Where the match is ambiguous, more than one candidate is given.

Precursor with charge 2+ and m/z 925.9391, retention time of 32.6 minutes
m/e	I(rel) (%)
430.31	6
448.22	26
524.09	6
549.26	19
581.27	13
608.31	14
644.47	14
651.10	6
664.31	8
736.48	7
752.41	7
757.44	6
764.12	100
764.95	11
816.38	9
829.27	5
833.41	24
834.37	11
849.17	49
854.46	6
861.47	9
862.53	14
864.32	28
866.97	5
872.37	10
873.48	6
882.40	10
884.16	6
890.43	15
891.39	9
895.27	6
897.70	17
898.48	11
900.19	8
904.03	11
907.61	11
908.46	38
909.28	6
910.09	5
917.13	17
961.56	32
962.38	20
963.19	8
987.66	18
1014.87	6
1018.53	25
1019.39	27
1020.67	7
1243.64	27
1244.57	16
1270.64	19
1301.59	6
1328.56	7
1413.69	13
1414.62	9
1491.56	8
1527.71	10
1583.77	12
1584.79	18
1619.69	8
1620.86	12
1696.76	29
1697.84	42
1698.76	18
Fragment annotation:
m/z 581.27: y5
m/z 864.32: y8
m/z 961.56: y9
m/z 1018.53: y10
m/z 1243.64: y12
m/z 651.10: y13^2
m/z 1413.69: y14
m/z 764.12: y15^2
m/z 1583.77: y16
m/z 1696.76: y17
m/z 849.17: y17^2
m/z 897.70: y18^2
m/z 608.31: b7
m/z 833.41: b9
m/z 890.43: b10
m/z 1270.64: b14
m/z 1619.69: b17
m/z 816.38: b9-NH3
m/z 872.37: b10-H2O
m/z 917.13: prec-H2O^2
m/z 834.37: b9 13C
m/z 891.39: b10 13C
m/z 962.38: y9 13C
m/z 1244.57: y12 13C
m/z 1414.62: y14 13C
Assignment: GPP[Oxidation]GP[Oxidation]P[Oxidation]GPQGPP[Oxidation]GIGYEGR
Posterior probability: 0.75
Other possibilities: another sequence or form (confidence 0.25)
Neutral mass: 1849.864 Da

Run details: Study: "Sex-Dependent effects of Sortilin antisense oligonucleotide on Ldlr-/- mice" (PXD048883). Derived from Mus musculus. Sample details: material: aortic arch; genotype: Ldlr knockout; medium: high-fat diet; time: 15 weeks of treatment; treatment: control antisense oligonucleotide (ASO-CT). The protease here was trypsin. Tandem mass spectra were obtained on Orbitrap Fusion Lumos by means of CID fragmentation. Low-resolution MS/MS; allow 0.5 m/z on fragment masses.